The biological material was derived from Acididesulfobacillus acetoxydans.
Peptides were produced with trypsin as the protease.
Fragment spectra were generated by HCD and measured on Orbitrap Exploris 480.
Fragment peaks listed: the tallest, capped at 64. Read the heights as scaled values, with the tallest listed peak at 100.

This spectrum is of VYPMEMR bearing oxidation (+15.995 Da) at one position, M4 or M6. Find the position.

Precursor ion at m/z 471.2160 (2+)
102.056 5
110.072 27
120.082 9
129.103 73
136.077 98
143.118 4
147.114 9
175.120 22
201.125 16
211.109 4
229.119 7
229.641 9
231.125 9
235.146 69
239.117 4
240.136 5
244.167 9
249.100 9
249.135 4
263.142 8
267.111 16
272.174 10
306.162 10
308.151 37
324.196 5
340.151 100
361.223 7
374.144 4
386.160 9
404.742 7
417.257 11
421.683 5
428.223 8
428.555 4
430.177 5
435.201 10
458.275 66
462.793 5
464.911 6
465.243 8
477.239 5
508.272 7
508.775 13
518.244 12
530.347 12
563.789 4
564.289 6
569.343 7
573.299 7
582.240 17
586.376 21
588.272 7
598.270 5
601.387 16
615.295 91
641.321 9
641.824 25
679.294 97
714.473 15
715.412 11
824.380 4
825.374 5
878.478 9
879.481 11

Modification at M4 explains y2 at 306.162 and y3 at 435.201; modification at M6 does not. site: M4 | peptide: VYPM[+15.9949]EMR.

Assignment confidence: 98%
Fragment assignments: y5(2+) at 340.15 | Y immonium at 136.08 | y5 at 679.29 | y5-64 at 615.30 | a2 at 235.15 | y5-64(2+) at 308.15 | y1 at 175.12 | y4 at 582.24 | y4-64 at 518.24 | y2 at 306.16 | y3 at 435.20 | b2 at 263.14 | y6(2+) at 421.68 | E immonium at 102.06
Probably co-isolated: KHEHYEKPSVR (3+), giving y3 at 361.22 | y4 at 458.28 | y6 at 715.41 | y7 at 878.48